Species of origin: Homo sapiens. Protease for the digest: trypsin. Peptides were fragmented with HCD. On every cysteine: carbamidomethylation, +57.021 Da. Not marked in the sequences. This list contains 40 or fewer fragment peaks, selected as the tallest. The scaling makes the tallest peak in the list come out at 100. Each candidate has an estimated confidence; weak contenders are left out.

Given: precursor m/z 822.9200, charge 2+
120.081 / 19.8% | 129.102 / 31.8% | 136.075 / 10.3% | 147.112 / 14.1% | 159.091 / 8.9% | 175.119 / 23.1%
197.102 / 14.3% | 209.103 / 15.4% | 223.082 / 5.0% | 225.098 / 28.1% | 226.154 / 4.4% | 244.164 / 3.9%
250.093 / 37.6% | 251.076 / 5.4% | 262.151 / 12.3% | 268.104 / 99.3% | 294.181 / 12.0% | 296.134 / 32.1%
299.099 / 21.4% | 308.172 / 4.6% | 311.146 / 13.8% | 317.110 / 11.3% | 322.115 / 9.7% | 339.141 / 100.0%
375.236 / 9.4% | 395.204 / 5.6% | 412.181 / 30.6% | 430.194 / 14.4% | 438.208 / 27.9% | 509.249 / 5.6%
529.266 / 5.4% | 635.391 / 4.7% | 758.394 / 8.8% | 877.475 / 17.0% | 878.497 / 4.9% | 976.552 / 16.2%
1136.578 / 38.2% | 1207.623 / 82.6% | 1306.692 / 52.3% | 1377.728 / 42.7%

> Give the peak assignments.
b3	339.141
b2	268.104
y10	1207.623
y11	1306.692
y12	1377.728
y9	1136.578
b2-H2O	250.093
b4	438.208
y1	175.119
imm. F	120.081
y8	976.552
int HA	209.103
a3	311.146
y2	262.151
y3	375.236
b5	509.249
y5	635.391
int HAV	308.172

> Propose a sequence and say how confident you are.
[Carbamyl]-SHAVACVNQFIISR
Assignment confidence: 99%